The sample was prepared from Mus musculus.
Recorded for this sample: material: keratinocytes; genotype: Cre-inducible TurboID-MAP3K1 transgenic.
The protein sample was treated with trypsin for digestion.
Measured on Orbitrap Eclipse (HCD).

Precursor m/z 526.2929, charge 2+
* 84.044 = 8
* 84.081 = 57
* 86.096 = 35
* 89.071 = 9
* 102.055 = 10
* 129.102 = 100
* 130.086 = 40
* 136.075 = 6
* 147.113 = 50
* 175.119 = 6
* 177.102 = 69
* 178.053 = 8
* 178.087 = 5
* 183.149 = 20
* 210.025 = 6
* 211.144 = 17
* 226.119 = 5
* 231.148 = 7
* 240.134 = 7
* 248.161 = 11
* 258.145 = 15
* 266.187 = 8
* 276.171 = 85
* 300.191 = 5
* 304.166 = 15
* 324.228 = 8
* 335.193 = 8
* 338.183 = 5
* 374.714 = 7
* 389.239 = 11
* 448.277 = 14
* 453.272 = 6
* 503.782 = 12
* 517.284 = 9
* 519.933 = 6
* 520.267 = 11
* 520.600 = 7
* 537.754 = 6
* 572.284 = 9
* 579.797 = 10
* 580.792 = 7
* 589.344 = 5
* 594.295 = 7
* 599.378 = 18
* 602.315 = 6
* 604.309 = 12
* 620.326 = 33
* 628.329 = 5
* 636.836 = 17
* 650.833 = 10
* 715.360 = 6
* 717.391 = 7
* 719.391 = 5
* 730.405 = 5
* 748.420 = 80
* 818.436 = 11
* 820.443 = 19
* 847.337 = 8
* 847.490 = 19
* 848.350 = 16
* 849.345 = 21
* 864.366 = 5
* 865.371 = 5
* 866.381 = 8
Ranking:
  [Carbamidomethyl]-FVKGDISTK: likely, 80%
Observed mass: 1050.571 Da
Peak annotations:
147.113 y1
248.161 y2
335.193 y3
448.277 y4
620.326 y6
748.420 y7
374.714 y7 2+
847.490 y8
304.166 b2
604.309 b5
717.391 b6
129.102 y1-H2O
130.086 y1-NH3
602.315 y6-H2O
730.405 y7-H2O
177.102 a1
276.171 a2
517.284 precursor-H2O 2+
84.081 imm K-NH3
86.096 imm L/I